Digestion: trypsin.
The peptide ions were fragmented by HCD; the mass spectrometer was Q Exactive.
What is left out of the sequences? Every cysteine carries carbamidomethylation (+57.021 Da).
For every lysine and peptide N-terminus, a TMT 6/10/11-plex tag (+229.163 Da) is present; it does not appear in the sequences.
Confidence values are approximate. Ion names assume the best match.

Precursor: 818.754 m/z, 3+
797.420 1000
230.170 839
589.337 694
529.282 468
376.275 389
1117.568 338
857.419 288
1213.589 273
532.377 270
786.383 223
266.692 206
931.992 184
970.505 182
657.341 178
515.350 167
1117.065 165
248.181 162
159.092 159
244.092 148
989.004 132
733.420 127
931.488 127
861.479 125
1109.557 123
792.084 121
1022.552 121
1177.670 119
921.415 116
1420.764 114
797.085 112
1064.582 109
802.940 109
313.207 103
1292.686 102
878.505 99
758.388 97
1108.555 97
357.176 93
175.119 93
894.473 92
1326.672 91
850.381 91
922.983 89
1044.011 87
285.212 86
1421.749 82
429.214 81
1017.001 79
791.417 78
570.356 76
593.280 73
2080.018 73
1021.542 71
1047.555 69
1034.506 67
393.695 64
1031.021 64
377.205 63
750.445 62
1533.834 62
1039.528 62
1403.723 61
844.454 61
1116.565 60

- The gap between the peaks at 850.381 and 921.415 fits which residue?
  The observed gap, 71.034, agrees with the residue mass of alanine (A), 71.037.

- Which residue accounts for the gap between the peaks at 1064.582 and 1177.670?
  The step is 113.088; leucine or isoleucine (L/I) has residue mass 113.084 and matches it.

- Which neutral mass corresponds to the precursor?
  It comes to 2453.240 Da, via (m/z − 1.00728) × 3.

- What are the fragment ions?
  imm(W) = 159.092, tag ion = 230.170, y2²⁺ = 266.692, internal IQD = 357.176, y1 = 376.275, b1 = 377.205, y2-NH3 = 515.350, b3-CH4SO = 529.282, y2 = 532.377, y6²⁺ = 589.337, b3 = 593.280, b4-CH4SO = 657.341, y3-NH3 = 733.420, y3 = 750.445, b5-CH4SO = 786.383, precursor-CH4SO³⁺ = 797.420, y10²⁺ = 802.940, b5 = 850.381, b6-CH4SO = 857.419, y4-NH3 = 861.479, y4 = 878.505, b6 = 921.415, y12-NH3²⁺ = 922.983, y12²⁺ = 931.488, y12²⁺ M+1 = 931.992, b7-CH4SO = 970.505, y13²⁺ = 989.004, y14-NH3²⁺ = 1031.021, b7 = 1034.506, y14²⁺ = 1039.528, y5-NH3 = 1047.555, y5 = 1064.582, y6 = 1177.670, b9-CH4SO = 1213.589, y7 = 1292.686, b10-CH4SO = 1326.672, y8-NH3 = 1403.723, y8 = 1420.764, y9 = 1533.834

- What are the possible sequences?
  1. M[+15.9949]TDQEAIQDLWQW[+31.9898]RK: 0.90

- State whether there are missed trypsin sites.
  1 in total, after R14.

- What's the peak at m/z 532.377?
  The m/z 532.377 peak is y2, meaning the last 2 residues (RK), charge 1+.

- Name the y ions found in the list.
  y1, y2, y3, y4, y5, y6, y7, y8, y9, y10, y12, y13 and y14.

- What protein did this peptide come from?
  Nucleophosmin (NPM1, P06748), residues 278 to 292.